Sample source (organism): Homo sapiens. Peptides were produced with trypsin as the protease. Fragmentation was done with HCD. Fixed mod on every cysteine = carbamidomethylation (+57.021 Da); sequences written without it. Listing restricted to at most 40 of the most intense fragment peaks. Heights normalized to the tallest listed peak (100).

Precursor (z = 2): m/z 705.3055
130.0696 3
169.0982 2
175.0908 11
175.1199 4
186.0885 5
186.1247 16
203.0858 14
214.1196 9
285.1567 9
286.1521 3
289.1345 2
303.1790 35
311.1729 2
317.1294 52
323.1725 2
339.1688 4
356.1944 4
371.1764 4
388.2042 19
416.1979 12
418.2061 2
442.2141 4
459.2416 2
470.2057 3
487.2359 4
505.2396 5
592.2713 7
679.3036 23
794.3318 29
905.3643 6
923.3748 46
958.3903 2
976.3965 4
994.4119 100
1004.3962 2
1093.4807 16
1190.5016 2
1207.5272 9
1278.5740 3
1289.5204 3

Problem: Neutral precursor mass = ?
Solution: The m/z less the proton mass (1.00728), all multiplied by 2, is 1408.596 Da.

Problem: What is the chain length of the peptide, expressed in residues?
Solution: It has 13 residues.

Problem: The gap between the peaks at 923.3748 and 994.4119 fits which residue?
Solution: gap=71.0371; residue=alanine (A); residue mass=71.0371

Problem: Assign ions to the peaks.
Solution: 175.1199 is y1 +R, 303.1790 is y2 +Q, 418.2061 is y3 +D, 505.2396 is y4 +S, 592.2713 is y5 +S, 679.3036 is y6 +S, 794.3318 is y7 +N(deam), 923.3748 is y8 +E, 994.4119 is y9 +A, 1093.4807 is y10 +V, 1207.5272 is y11 +N, 203.0858 is b2 +MA, 317.1294 is b3 +N, 416.1979 is b4 +V, 487.2359 is b5 +A, 905.3643 is b9, 286.1521 is y2-NH3, 976.3965 is y9-H2O, 1190.5016 is y11-NH3, 470.2057 is b5-NH3, 175.0908 is a2, 289.1345 is a3, 388.2042 is a4, 459.2416 is a5, 186.0885 is internal AN, 186.1247 is internal NV-CO, 214.1196 is internal NV, 285.1567 is internal ANV, 356.1944 is internal ANVA

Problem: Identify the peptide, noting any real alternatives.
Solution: MANVAEN(deam)SSSDQR, 99%

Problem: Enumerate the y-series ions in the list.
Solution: y1, y2, y3, y4, y5, y6, y7, y8, y9, y10 and y11.

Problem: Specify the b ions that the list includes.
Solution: b2, b3, b4, b5 and b9.

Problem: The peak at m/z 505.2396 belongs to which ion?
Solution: m/z 505.2396 is labelled y4, which refers to the last 4 residues (SDQR), charge 1+.